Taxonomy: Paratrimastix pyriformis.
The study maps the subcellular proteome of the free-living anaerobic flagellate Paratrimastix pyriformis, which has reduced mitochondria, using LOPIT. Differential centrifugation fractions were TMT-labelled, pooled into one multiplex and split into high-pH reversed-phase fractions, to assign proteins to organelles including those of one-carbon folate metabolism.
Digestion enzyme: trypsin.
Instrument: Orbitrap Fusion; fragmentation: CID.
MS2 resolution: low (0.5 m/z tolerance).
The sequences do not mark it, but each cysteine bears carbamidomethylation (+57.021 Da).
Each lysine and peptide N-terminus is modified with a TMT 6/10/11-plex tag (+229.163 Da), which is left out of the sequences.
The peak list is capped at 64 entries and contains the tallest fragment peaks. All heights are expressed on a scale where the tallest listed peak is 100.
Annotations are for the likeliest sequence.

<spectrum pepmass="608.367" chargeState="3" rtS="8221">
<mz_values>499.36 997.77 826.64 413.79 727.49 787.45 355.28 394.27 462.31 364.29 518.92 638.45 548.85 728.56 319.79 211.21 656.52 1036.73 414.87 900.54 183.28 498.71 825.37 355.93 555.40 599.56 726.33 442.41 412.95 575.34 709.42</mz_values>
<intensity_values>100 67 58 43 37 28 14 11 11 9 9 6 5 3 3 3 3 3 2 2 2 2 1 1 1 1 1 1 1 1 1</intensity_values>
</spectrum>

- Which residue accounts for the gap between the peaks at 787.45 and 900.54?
  Subtraction gives 113.09, which matches the residue mass of leucine or isoleucine (L/I) (113.08).

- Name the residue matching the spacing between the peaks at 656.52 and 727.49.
  Between the peaks lies a gap of 70.97, matching alanine (A), for which the residue mass is 71.04.

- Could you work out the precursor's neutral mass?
  A neutral mass of 1822.079 Da follows from (m/z − 1.00728) × 3.

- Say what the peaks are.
  575.34 is y5 | 787.45 is y7 +PD | 394.27 is y7++ | 900.54 is y8 +L | 997.77 is y9 +P | 499.36 is y9++ | 548.85 is y10++ +V | 442.41 is b2 +IV | 656.52 is b4 +LT | 727.49 is b5 +A | 364.29 is b5++ | 826.64 is b6 +V | 413.79 is b6++ | 462.31 is b7++ +P | 1036.73 is b8 +L | 518.92 is b8++ | 638.45 is b4-H2O | 355.28 is b5-H2O++ | 728.56 is b5 isotope

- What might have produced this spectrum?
  IVLTAVPLPDEASIR
Certainty: 0.99

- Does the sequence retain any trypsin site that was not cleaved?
  None were missed.

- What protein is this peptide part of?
  Coatomer subunit delta (PAPYR_2526, A0ABQ8UPJ9), residues 89 to 103.

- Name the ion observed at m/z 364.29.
  It is b5++ at m/z 364.29: the first 5 residues (IVLTA), charge 2+.

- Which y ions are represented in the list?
  y5, y7, y8, y9 and y10.